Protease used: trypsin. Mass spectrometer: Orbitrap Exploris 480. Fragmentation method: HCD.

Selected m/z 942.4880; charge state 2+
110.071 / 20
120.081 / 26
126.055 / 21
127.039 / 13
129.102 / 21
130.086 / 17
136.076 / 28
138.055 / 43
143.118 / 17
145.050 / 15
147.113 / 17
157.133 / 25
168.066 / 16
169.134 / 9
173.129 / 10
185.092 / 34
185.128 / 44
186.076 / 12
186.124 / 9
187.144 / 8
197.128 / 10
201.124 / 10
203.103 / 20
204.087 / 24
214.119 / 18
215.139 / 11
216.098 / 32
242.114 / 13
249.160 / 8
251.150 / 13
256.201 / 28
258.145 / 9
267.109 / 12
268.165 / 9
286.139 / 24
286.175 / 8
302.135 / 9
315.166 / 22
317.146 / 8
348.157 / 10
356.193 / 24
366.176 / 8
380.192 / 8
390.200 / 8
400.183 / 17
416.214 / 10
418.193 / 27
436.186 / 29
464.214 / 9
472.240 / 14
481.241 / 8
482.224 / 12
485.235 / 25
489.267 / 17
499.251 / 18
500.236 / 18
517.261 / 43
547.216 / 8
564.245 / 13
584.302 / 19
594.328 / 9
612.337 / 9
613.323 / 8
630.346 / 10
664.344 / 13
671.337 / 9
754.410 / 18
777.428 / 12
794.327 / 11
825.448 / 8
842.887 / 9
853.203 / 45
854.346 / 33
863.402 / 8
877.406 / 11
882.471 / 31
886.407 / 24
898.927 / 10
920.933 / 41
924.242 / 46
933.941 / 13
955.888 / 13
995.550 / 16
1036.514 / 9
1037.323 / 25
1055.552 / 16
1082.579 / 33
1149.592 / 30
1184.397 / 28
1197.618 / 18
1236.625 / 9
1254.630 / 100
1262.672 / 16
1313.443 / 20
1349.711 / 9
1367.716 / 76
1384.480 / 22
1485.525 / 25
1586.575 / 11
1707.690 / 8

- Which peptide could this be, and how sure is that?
  TTTNVLGDSLGAGIVEHLS
Posterior probability: 0.99
Other contenders: n/a

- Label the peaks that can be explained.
  m/z 1254.630: y13
m/z 1367.716: y14
m/z 517.261: b5
m/z 185.092: b2-H2O
m/z 1082.579: y11
m/z 882.471: y9
m/z 418.193: b4
m/z 485.235: y4
m/z 356.193: y3
m/z 286.139: b3-H2O
m/z 315.166: int TNV
m/z 110.071: immonium H
m/z 203.103: b2
m/z 584.302: y5
m/z 499.251: b5-H2O
m/z 500.236: b5-NH3
m/z 754.410: y7
m/z 1197.618: y12
m/z 400.183: b4-H2O
m/z 489.267: a5
m/z 995.550: y10
m/z 630.346: b6
m/z 416.214: int TTNV
m/z 201.124: y2-H2O
m/z 258.145: int SLG
m/z 1349.711: y14-H2O
m/z 1236.625: y13-H2O
m/z 612.337: b6-H2O
m/z 366.176: int VEH
m/z 390.200: a4
m/z 825.448: y8
m/z 317.146: int TTN
m/z 380.192: int EHL
m/z 613.323: b6-NH3